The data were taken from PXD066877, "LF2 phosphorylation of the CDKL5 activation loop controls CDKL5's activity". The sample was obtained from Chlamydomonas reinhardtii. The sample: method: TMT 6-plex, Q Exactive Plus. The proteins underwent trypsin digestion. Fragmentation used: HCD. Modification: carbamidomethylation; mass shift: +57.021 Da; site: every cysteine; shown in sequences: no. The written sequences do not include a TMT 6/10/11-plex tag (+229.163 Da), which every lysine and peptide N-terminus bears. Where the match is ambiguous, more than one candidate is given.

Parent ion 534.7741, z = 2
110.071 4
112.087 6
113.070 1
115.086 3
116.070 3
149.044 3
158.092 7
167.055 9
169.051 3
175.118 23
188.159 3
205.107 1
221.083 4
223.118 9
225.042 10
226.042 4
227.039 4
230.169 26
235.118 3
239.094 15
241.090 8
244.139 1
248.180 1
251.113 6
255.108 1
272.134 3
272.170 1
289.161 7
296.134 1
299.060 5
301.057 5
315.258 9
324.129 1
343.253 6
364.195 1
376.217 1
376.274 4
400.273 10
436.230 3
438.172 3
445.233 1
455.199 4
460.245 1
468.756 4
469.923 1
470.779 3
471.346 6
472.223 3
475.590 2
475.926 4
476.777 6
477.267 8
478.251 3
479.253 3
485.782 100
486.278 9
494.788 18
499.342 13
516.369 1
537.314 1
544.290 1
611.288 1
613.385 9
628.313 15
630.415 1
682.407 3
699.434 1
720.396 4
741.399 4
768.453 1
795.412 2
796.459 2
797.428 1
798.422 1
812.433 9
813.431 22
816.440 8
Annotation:
- 175.118: y1 +R
- 289.161: y2 +N
- 343.253: b1 +I
- 400.273: b2 +G
- 499.342: b3 +V
- 613.385: b4 +N
- 158.092: y1-NH3
- 272.134: y2-NH3
- 472.223: y4-H3PO4
- 628.313: y6-H3PO4
- 682.407: b5-H3PO4
- 315.258: a1
- 471.346: a3
- 485.782: precursor-H3PO4++
- 112.087: imm R-NH3
- 230.169: cleaved tag
Shortlist:
  IGVNS(ph)NR (99%)
Modified residues: phosphorylation on S5; Formula: C38[13C]4H75N13[15N]O16P; Calculated mass: 1067.5328 Da; Precursor error: +0.8 ppm; Backbone bonds with an ion: 6 of 6; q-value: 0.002; Order taken from the database: none